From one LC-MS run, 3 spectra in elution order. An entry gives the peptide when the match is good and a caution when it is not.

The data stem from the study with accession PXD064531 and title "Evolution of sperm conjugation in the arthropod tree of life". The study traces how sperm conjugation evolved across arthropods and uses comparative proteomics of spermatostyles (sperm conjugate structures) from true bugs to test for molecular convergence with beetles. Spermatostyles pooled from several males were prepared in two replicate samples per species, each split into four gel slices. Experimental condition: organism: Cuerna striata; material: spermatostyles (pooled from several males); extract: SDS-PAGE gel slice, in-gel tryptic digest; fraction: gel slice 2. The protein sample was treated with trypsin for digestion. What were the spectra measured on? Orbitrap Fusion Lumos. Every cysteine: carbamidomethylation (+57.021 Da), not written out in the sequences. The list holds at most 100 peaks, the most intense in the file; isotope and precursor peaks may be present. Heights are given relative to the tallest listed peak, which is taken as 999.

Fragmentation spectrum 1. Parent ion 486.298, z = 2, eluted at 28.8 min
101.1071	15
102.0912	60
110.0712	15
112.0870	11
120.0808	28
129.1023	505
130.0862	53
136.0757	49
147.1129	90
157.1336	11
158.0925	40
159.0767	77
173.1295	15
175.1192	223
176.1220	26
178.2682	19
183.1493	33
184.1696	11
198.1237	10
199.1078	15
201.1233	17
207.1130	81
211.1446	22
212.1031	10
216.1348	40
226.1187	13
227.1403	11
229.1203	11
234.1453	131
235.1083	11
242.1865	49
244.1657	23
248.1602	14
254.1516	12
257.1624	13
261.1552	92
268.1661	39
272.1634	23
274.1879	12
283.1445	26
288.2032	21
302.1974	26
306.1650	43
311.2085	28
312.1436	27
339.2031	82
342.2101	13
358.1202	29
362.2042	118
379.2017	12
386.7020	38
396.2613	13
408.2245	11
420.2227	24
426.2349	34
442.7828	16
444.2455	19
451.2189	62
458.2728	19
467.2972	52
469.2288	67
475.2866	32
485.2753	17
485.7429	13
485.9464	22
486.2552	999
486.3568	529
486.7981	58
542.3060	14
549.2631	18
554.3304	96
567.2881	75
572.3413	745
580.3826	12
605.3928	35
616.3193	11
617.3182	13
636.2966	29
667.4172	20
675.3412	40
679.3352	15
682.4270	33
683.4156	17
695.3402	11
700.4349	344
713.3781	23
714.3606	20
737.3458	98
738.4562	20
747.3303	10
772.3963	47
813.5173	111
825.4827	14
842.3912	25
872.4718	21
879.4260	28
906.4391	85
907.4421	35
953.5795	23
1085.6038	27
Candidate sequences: unassigned

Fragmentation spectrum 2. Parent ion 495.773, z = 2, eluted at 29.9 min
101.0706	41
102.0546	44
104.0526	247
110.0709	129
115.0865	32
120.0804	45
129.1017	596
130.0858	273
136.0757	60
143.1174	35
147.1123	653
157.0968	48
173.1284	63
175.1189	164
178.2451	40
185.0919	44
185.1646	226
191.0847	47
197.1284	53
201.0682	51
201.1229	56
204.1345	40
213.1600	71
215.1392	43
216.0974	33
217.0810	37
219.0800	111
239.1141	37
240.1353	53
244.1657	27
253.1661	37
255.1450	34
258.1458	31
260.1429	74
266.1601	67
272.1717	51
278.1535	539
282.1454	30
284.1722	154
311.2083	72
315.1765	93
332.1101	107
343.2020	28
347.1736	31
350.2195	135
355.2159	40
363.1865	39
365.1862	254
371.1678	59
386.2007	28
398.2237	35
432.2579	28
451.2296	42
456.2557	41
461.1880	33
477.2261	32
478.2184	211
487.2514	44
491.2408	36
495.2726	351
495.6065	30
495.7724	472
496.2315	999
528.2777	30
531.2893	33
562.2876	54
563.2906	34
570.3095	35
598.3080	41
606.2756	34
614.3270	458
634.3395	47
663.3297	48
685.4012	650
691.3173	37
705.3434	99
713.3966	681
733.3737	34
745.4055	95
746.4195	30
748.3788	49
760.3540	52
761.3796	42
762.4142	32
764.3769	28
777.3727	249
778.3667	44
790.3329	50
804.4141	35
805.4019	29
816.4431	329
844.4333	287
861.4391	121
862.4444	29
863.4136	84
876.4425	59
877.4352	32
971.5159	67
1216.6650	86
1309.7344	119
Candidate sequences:
1. LRGETGVMK - fair, 75%
Explained peaks: 102.0546 E immonium | 104.0526 M immonium | 129.1017 y(1)-H2O | 130.0858 y(1)-NH3 | 147.1123 y(1) | 240.1353 int(TGV-H2O) | 253.1661 b(2)-NH3 | 258.1458 int(TGV) | 260.1429 y(2)-H2O | 278.1535 y(2) | 456.2557 b(4) | 487.2514 precursor-NH3++ | 495.7724 precursor++ | 614.3270 b(6) | 685.4012 a(7) | 713.3966 b(7) | 816.4431 a(8) | 844.4333 b(8)

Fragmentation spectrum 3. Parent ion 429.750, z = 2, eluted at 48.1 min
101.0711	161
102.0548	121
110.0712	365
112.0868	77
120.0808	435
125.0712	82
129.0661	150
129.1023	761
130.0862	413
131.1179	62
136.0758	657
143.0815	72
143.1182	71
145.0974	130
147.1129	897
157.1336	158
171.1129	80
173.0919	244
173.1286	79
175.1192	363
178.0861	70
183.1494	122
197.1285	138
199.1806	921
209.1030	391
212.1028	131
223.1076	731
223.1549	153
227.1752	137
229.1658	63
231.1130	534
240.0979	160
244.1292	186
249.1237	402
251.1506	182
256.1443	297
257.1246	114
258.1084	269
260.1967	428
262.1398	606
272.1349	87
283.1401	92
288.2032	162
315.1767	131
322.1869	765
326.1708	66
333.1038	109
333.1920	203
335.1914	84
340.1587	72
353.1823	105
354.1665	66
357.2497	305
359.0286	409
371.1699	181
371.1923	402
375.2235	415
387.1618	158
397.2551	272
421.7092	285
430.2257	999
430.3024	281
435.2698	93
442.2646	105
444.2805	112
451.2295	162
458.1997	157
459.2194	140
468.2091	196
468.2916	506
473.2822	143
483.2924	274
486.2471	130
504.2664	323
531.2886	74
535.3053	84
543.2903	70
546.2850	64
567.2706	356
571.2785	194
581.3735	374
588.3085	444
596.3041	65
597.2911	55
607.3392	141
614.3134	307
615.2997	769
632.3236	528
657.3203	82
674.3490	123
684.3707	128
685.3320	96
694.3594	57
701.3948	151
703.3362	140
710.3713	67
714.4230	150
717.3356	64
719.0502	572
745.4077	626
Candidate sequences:
1. LLQEIDK - good, 95%
Explained peaks: 101.0711 Q immonium | 102.0548 E immonium | 129.1023 y(1)-H2O | 130.0862 y(1)-NH3 | 147.1129 y(1) | 199.1806 a(2) | 227.1752 b(2) | 244.1292 y(2)-H2O | 262.1398 y(2) | 353.1823 int(LQE-H2O) | 371.1923 int(LQE) | 375.2235 y(3) | 504.2664 y(4) | 614.3134 y(5)-H2O | 615.2997 y(5)-NH3 | 632.3236 y(5) | 745.4077 y(6)